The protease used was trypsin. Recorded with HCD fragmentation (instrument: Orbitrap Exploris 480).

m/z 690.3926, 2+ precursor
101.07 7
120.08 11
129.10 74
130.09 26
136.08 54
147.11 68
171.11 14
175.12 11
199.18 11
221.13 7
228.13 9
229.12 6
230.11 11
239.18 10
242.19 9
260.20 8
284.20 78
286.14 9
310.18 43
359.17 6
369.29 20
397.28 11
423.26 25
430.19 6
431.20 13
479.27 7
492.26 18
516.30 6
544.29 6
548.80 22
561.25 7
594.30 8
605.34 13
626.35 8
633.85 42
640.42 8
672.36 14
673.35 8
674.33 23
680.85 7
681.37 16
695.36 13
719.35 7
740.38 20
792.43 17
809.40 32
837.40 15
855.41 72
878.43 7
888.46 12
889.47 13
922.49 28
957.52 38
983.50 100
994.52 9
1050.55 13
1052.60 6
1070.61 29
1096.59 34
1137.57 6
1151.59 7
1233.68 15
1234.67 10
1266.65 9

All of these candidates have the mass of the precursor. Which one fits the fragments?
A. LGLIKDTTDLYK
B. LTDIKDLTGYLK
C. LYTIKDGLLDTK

Option A. Matching b and y ions: 18 for A, 7 for B and 3 for C.

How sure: 99%
Peak labels: 129.10 is y1-H2O+, 130.09 is y1-NH3+, 136.08 is immonium Y, 147.11 is y1+, 171.11 is b2+, 229.12 is int. DL, 242.19 is int. IK, 284.20 is b3+, 310.18 is y2+, 369.29 is a4+, 397.28 is b4+, 423.26 is y3+, 479.27 is b9++, 492.26 is y8++, 548.80 is y9++, 605.34 is y10++, 633.85 is y11++, 740.38 is y6+, 837.40 is y7-H2O+, 855.41 is y7+, 957.52 is b9+, 983.50 is y8+, 1052.60 is b10-H2O+, 1070.61 is b10+, 1096.59 is y9+, 1233.68 is b11+